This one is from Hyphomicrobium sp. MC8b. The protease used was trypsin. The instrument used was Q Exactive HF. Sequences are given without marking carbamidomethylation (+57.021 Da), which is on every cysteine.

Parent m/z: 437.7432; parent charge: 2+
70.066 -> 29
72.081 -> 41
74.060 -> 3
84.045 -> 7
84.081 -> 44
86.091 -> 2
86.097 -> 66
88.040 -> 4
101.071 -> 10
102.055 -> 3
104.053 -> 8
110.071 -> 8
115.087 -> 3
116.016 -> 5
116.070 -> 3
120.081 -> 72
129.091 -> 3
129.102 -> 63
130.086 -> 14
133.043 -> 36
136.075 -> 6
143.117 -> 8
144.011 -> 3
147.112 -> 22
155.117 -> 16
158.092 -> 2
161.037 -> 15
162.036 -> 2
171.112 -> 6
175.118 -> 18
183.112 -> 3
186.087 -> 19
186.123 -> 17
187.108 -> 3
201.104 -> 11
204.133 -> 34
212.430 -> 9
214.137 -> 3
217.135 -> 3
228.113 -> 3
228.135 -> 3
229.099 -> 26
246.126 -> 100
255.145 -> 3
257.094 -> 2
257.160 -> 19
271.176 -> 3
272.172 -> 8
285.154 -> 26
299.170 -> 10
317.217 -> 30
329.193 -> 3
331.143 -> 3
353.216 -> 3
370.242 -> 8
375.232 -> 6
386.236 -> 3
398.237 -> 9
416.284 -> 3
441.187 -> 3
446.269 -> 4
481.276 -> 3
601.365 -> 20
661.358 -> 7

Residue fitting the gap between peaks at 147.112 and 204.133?
It works out to 57.021, which fits glycine (G) (residue mass 57.021).

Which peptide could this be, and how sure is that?
CLGGAVLGK
Probability correct: 0.99

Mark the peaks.
147.112: y1+, 204.133: y2+, 317.217: y3+, 416.284: y4+, 601.365: y7+, 331.143: b3+, 129.102: y1-H2O+, 130.086: y1-NH3+, 186.123: y2-H2O+, 187.108: y2-NH3+, 441.187: b5-H2O+, 133.043: a1+, 246.126: a2+, 143.117: internal LG-CO, 171.112: internal LG, 186.087: internal GGA, 228.135: internal LGG, 285.154: internal GGAV, 299.170: internal LGGA, 72.081: imm. V, 84.081: imm. K-NH3, 86.097: imm. L/I

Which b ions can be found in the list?
b3.

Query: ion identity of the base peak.
Peak at m/z 246.126, assigned a2+: the first 2 residues (CL), charge 1+, minus CO.

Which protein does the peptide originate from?
O-succinylhomoserine sulfhydrylase (metZ, A0A1I7MTH9, Hyphomicrobium facile), residues 224 to 232 (shared; other genes: 1).

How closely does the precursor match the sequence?
Computed m/z 437.7444, giving -2.7 ppm error.